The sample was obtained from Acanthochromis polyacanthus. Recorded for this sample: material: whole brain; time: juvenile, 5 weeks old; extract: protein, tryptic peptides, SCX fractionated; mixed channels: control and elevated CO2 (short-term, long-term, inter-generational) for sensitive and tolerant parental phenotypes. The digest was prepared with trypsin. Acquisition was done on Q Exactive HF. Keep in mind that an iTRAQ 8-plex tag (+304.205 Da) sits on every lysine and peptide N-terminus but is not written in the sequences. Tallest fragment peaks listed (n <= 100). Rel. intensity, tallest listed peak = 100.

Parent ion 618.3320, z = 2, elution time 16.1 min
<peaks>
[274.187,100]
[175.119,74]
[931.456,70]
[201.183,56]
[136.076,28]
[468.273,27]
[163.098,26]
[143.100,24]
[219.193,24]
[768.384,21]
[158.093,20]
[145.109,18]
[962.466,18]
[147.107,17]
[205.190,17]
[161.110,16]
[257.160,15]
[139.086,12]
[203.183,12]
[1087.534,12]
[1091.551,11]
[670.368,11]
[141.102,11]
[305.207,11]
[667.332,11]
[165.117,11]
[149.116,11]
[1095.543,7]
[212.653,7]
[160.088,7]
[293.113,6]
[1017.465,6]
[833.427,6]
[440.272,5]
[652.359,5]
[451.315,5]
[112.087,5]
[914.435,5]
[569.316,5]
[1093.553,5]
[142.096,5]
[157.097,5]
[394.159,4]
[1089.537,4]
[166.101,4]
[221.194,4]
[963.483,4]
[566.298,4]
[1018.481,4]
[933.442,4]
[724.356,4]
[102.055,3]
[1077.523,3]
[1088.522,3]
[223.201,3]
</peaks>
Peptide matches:
- YTTYEVR 0.99
Modifications: only the fixed ones | Elemental formula: C49[13C]7H86N13[15N]O17 | Calculated mass: 1234.6501 Da | Precursor error: -0.5 ppm | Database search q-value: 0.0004 | Observed mass: 1234.649 Da
Ion assignments: immonium E 102.06, immonium R-NH3 112.09, immonium Y 136.08, y1-NH3 158.09, y1 175.12, y2-NH3 257.16, y2 274.19, YE internal 293.11, TYE internal 394.16, a1 440.27, b1 468.27, y4 566.30, b2 569.32, b3-H2O 652.36, y5 667.33, b3 670.37, y6 768.38, b4 833.43, b5 962.47